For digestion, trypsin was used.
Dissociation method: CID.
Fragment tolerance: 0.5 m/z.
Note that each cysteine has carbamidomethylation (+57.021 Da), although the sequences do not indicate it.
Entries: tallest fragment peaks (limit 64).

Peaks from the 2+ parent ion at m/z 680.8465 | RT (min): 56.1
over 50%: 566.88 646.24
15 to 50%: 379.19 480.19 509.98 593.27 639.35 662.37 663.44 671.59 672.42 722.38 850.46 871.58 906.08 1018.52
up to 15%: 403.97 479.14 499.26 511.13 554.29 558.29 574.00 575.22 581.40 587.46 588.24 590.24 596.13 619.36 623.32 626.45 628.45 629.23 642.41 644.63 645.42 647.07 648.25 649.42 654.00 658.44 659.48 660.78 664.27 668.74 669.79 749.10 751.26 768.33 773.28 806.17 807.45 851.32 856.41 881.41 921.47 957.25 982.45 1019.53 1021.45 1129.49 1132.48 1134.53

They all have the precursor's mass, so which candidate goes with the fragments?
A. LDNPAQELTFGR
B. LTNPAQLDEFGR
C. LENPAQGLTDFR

A, sequence LDNPAQELTFGR.

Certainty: near certain, 99%
Annotation: y3 = 379.19; y4 = 480.19; y9(2+) = 509.98; y10(2+) = 566.88; y5 = 593.27; b6 = 639.35; parent-18(2+) = 671.59; y6 = 722.38; b7-17 = 751.26; b7 = 768.33; y7 = 850.46; y7 13C = 851.32; b8 = 881.41; y8 = 921.47; b9 = 982.45; y9 = 1018.52; y9 13C = 1019.53; b10 = 1129.49; y10 = 1132.48